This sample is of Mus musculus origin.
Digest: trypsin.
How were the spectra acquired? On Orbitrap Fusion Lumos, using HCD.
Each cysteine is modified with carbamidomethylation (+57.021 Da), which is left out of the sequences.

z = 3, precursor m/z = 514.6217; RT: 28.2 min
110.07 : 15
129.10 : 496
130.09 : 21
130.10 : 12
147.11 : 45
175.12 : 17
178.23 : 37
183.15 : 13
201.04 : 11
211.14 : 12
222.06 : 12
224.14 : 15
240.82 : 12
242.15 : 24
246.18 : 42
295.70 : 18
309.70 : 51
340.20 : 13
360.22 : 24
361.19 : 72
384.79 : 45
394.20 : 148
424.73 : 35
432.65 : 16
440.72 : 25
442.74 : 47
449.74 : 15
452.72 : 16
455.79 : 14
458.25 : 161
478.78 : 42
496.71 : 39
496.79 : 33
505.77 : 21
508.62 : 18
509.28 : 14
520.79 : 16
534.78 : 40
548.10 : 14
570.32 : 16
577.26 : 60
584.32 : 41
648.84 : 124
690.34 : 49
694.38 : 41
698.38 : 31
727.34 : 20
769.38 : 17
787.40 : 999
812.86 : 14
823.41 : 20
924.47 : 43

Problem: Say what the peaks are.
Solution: 110.07 (H immonium), 129.10 (y_1-H2O), 130.09 (y_1-NH3), 130.10 (y_1-H2O M+1), 147.11 (y_1), 246.18 (y_2), 309.70 (b_5(2+)), 360.22 (b_6(2+)), 424.73 (b_7(2+)), 508.62 (p-H2O(3+)), 534.78 (b_9(2+)), 584.32 (b_10(2+)), 648.84 (b_11(2+)), 694.38 (y_6), 698.38 (b_12(2+)), 823.41 (y_7), 924.47 (y_8)

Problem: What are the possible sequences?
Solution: HRKPVTEGYVEVK
Assignment confidence: 0.99
Competing matches: none